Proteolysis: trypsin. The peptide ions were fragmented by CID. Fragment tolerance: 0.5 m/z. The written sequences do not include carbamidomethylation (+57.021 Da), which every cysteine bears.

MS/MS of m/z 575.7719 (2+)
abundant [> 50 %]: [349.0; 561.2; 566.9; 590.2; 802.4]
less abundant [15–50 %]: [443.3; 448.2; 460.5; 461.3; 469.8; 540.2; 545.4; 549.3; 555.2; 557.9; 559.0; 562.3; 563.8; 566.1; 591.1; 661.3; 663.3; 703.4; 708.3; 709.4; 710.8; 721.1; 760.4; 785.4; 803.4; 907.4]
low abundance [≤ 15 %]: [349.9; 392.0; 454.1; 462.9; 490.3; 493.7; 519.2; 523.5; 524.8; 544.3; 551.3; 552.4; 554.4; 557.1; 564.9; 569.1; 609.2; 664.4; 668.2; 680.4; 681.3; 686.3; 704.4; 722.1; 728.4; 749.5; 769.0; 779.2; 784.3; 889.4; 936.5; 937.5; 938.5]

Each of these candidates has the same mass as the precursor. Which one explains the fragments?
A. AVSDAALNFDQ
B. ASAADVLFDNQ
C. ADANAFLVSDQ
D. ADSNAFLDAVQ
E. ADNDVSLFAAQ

C; ADANAFLVSDQ. The matched b and y ions number 2 for A, 1 for B, 10 for C, 1 for D and 1 for E.

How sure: 0.99
Assignments: 561.2 = y5, 802.4 = b8, 590.2 = b6, 566.9 = prec-H2O²⁺, 349.0 = y3, 703.4 = b7, 448.2 = y4, 803.4 = b8+i, 562.3 = y5+i, 708.3 = y6, 591.1 = b6+i, 704.4 = b7+i, 889.4 = b9, 784.3 = b8-H2O